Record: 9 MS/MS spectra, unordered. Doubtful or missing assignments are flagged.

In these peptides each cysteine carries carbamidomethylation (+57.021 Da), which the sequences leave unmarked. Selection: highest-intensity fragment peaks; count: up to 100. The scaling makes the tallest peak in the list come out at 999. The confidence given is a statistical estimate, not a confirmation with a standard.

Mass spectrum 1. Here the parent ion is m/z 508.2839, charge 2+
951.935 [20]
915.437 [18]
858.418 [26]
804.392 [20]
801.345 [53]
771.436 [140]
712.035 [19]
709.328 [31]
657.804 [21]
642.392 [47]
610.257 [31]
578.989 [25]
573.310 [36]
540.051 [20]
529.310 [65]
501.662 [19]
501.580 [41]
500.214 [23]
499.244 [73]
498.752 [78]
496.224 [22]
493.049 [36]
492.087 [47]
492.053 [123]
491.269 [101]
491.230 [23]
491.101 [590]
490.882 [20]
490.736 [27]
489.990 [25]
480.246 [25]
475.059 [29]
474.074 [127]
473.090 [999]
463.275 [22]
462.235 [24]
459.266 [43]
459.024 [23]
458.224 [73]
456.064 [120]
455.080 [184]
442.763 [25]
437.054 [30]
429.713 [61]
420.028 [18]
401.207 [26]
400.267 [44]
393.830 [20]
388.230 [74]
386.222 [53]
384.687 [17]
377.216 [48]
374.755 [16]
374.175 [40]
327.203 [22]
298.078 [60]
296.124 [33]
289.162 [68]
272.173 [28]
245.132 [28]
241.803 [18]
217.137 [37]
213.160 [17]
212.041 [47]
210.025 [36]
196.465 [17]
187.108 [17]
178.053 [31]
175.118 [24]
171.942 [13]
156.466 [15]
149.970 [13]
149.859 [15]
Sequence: MIEIEKPR, fairly confident
Residues whose order the peaks leave open: none
What each peak is: y(6) = 771.44, y(4) = 529.31, y(6)++ = 386.22, y(6)-H2O++ = 377.22, y(5) = 642.39, y(3) = 400.27, b(3) = 374.18, a(2) = 217.14, y(2) = 272.17, b(2) = 245.13, y(7)++ = 442.76, y(1) = 175.12

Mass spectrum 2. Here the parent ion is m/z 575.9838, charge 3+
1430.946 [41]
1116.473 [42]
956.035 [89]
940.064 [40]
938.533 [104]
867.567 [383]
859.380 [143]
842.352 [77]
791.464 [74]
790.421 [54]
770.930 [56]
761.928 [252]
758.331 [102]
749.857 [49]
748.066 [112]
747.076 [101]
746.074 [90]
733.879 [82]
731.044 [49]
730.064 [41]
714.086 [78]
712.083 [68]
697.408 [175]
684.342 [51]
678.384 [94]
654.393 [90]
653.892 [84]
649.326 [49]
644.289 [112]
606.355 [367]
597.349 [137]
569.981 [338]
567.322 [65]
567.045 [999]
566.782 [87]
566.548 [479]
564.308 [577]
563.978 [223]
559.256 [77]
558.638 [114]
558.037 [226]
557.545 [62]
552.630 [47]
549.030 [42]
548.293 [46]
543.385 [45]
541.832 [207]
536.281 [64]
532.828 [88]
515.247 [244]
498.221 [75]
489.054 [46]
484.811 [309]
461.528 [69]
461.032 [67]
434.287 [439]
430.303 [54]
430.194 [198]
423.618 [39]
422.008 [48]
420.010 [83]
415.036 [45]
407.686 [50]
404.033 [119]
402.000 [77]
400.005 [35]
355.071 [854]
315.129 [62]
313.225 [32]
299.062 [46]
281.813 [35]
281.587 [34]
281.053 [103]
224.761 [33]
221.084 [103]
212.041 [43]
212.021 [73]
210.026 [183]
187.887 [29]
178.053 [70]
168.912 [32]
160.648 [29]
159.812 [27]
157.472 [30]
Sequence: ANESLENTPNLLAVLK, confident
Residues whose order the peaks leave open: A1-N2, S4-L5, P9-L11, A13-K16
What each peak is: y(8)++ = 434.29, y(8) = 867.57, y(11)++ = 606.36, precursor-H2O+++ = 569.98, y(9)++ = 484.81, y(14)-H2O++ = 761.93, b(5) = 515.25, y(10)++ = 541.83, y(13)-H2O++ = 697.41, b(8) = 859.38, y(11)-H2O++ = 597.35, b(6) = 644.29, b(7) = 758.33, y(12)-H2O++ M+1 = 654.39, y(10)-H2O++ = 532.83, y(12)-H2O++ = 653.89, b(8)-NH3 = 842.35, b(5)-NH3 = 498.22, b(3) = 315.13, y(14)++ = 770.93, y(4) = 430.30, y(5) = 543.39

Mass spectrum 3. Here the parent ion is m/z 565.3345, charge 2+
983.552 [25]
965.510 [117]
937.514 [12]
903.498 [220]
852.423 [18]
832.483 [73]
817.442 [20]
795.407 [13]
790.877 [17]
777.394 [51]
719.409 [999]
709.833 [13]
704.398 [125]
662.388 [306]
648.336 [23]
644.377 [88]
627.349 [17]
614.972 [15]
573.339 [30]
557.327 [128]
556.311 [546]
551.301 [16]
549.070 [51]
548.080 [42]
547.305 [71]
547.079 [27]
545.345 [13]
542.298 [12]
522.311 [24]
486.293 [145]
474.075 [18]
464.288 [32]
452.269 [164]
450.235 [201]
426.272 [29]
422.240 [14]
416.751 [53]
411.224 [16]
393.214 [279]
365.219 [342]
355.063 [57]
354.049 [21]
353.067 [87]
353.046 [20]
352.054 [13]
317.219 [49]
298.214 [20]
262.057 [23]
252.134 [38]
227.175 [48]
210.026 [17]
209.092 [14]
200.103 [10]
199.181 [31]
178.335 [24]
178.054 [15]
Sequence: LLAQFAPIEK, confident
Residues whose order the peaks leave open: P7-E9
What each peak is: b(5)-NH3 = 556.31, y(8) = 903.50, y(4) = 486.29, y(5) = 557.33, y(6) = 704.40, b(6) = 644.38, b(2) = 227.18, a(2) = 199.18, b(5) = 573.34, b(4) = 426.27, b(9) = 983.55, b(3) = 298.21, b(6)-NH3 = 627.35, internal APIE = 411.22, a(5) = 545.35

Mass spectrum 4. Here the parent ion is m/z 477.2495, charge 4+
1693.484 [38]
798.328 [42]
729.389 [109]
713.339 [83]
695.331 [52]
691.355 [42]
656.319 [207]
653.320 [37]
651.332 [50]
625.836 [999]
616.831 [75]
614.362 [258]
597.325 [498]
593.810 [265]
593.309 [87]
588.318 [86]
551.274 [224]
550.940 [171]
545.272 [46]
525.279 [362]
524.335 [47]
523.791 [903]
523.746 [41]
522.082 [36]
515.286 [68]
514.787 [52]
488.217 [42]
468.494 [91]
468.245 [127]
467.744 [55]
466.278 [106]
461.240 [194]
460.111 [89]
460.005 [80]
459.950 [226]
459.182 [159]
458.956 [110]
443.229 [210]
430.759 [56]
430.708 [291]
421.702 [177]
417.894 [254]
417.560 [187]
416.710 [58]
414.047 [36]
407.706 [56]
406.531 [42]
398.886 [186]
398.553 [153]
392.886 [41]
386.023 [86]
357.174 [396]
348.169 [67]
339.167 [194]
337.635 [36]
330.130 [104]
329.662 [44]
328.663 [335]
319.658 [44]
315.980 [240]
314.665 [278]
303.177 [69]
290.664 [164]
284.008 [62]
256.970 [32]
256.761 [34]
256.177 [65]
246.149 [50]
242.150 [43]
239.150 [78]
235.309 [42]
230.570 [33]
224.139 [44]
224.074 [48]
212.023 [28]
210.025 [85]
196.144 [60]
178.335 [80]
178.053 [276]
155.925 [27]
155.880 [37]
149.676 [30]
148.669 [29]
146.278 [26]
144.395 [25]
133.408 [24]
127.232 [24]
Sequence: VRPGDMGFDAVHLNLHK, fairly confident
Residues whose order the peaks leave open: V1-R2, P3-D5, V11-K17
What each peak is: y(11)++ = 625.84, y(9)++ = 523.79, y(10)++ = 597.33, b(7)++ = 357.17, b(5) = 525.28, b(6)++ = 328.66, b(8)++ = 430.71, y(11)+++ M+1 = 417.89, y(15)+++ M+1 = 551.27, b(6) = 656.32, y(12)+++ = 461.24, y(11)+++ = 417.56, y(10)+++ M+1 = 398.89, b(8)-H2O++ = 421.70, y(15)+++ = 550.94, y(10)+++ = 398.55, y(8)++ = 466.28, y(10)-H2O++ = 588.32, b(7) = 713.34, b(2)-NH3 = 239.15, y(11)-H2O++ = 616.83, b(7)-H2O++ = 348.17, b(2) = 256.18, y(7)++ = 430.76, y(9)-H2O++ = 514.79, b(7)-H2O = 695.33, b(6)-H2O++ = 319.66, b(9)++ = 488.22, y(12)++ = 691.36

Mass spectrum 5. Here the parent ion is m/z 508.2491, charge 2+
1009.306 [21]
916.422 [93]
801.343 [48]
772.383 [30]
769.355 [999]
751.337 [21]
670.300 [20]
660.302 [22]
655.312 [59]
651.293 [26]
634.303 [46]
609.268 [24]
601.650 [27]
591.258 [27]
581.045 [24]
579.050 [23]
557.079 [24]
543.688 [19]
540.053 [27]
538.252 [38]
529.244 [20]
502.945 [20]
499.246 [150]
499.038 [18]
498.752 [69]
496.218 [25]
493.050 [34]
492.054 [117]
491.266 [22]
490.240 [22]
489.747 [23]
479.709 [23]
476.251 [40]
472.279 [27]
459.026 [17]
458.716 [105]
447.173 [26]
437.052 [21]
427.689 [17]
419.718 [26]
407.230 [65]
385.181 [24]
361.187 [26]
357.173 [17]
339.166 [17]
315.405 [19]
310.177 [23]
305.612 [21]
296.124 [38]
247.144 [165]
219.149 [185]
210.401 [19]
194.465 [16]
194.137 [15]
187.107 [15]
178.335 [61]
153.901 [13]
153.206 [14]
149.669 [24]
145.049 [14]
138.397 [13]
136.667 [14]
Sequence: VFNM[Oxidation]TPYK, confident
Residues whose order the peaks leave open: M4-T5, Y7-K8
What each peak is: y(6) = 769.36, a(2) = 219.15, b(2) = 247.14, precursor-H2O++ = 499.25, y(7)++ = 458.72, y(7) = 916.42, y(3) = 407.23, y(5) = 655.31, precursor-CH4SO++ = 476.25, b(5)-H2O = 591.26, b(3) = 361.19, y(6)++ = 385.18, b(5) = 609.27, y(2) = 310.18

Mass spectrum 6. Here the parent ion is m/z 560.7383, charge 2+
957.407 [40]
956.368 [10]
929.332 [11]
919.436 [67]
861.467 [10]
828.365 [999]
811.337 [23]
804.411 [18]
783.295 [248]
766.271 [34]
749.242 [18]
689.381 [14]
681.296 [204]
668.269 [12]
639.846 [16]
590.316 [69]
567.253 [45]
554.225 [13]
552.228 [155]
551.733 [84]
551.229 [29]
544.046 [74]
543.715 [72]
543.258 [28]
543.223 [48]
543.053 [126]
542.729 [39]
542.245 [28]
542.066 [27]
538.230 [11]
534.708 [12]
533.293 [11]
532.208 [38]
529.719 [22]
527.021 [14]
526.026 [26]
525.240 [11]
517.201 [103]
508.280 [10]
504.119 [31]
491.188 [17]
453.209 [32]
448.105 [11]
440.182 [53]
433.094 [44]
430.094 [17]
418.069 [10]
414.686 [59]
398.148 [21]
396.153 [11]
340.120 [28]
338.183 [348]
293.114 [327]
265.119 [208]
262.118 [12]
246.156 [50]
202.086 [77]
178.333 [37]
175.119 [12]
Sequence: YEFNNDYR, confident
Residues whose order the peaks leave open: none
What each peak is: y(6) = 828.37, y(2) = 338.18, b(2) = 293.11, b(6) = 783.30, a(2) = 265.12, y(5) = 681.30, precursor-NH3++ = 552.23, precursor-H2O++ = 551.73, y(6)++ = 414.69, b(3) = 440.18, y(4) = 567.25, y(7) = 957.41, b(6)-NH3 = 766.27, y(3) = 453.21, y(6)-NH3 = 811.34, internal FNND = 491.19, b(4) = 554.23, b(5) = 668.27, internal FN = 262.12, y(1) = 175.12, b(7)-NH3 = 929.33

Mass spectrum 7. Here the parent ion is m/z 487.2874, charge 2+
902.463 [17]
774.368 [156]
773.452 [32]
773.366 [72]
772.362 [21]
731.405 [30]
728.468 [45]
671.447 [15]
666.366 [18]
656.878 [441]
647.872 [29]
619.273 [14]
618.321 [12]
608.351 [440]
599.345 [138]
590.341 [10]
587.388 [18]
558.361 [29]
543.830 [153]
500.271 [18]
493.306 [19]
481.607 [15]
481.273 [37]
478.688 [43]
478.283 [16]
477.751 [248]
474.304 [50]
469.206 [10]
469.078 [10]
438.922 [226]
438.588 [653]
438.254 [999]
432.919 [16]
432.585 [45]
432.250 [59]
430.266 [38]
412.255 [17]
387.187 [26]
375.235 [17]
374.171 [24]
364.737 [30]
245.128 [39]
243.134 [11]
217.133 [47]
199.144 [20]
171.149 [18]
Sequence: LSDAIVTVR, fairly confident
Residues whose order the peaks leave open: L1-S2, D3-A4, T7-R9
What each peak is: b(6) = 599.35, y(4) = 474.30, y(7) = 773.45, b(4) = 387.19, b(5) = 500.27, y(5) = 587.39, y(3) = 375.24, precursor-H2O++ = 478.28

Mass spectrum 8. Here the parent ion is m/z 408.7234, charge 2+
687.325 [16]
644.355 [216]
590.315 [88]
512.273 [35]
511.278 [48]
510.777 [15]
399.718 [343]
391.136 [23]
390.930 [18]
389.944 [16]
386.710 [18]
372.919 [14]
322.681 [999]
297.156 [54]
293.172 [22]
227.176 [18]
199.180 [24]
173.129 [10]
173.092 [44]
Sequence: not identified

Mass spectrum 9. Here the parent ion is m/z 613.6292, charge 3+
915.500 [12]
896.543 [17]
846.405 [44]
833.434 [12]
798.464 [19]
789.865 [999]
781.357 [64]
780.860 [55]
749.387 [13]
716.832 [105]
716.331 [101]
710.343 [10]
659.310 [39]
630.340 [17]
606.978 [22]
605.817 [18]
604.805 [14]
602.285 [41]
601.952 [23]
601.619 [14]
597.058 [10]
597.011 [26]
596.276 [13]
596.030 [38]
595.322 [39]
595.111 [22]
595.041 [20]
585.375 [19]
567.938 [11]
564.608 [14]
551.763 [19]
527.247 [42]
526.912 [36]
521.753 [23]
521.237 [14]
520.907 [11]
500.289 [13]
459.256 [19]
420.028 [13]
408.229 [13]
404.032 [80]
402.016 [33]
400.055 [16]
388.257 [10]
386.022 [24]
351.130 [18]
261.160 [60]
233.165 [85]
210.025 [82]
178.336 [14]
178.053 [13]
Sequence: FLFNNTSEHTMEIAGK, confident
Residues whose order the peaks leave open: S7-H9, M11-E12, I13-K16
What each peak is: y(14)++ = 789.87, y(13)++ M+1 = 716.83, y(13)++ = 716.33, a(2) = 233.17, y(14)-NH3++ = 781.36, b(2) = 261.16, y(14)-H2O++ = 780.86, y(15)++ = 846.41, y(14)+++ M+1 = 527.25, y(11)++ = 602.29, y(12)++ = 659.31, y(14)+++ = 526.91, y(10)++ = 551.76, y(15)+++ = 564.61, y(7) = 749.39, b(3) = 408.23, b(10)++ = 596.28, y(4) = 388.26

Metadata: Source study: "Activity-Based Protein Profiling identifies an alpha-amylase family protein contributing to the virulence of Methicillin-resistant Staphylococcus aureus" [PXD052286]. The material is from Staphylococcus aureus. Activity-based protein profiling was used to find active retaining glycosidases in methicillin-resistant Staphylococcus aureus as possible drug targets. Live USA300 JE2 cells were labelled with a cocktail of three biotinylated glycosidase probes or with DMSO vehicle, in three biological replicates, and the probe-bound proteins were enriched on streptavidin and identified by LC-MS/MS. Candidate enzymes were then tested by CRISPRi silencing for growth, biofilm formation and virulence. The sample was digested using trypsin. Acquired on LTQ Orbitrap with CID.